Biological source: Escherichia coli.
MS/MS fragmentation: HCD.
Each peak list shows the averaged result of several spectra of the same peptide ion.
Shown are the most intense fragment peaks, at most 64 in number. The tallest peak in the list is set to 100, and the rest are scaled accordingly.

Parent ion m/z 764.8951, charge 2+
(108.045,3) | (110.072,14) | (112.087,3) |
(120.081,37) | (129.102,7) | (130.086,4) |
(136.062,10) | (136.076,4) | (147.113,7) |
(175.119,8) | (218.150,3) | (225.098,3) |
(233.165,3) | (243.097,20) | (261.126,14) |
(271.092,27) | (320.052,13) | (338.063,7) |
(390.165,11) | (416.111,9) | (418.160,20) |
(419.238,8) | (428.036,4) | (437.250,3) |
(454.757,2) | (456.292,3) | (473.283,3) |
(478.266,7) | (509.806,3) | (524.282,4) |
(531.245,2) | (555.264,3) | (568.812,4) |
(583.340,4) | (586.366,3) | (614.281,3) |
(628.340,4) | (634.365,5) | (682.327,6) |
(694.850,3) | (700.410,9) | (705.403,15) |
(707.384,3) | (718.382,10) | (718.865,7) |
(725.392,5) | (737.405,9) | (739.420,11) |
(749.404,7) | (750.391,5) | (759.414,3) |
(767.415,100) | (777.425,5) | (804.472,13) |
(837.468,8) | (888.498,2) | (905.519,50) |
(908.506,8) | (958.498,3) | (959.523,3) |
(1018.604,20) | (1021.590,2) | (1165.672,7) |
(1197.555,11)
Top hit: M[+15.9949]SEFITVARPYAK, probability 0.99
Calculated monoisotopic mass: 1527.7756 Da; Intensity explained: 31%; Backbone bonds with an ion: 9 of 12; Source protein: ATP synthase subunit delta (atpH, P0ABA4); Taxon: Escherichia coli; Order taken from the database: M1-E3, P10-Y11
Interpreted peaks: y1+ 147.113, y2+ 218.150, y4+ 478.266, y5+ 634.365, y6+ 705.403, y7+ 804.472, y8+ 905.519, y9+ 1018.604, y9++ 509.806, y10+ 1165.672, y10++ 583.340, y1-H2O+ 129.102, y1-NH3+ 130.086, y8-NH3+ 888.498, imm R-NH3 112.087, imm F 120.081, imm Y 136.076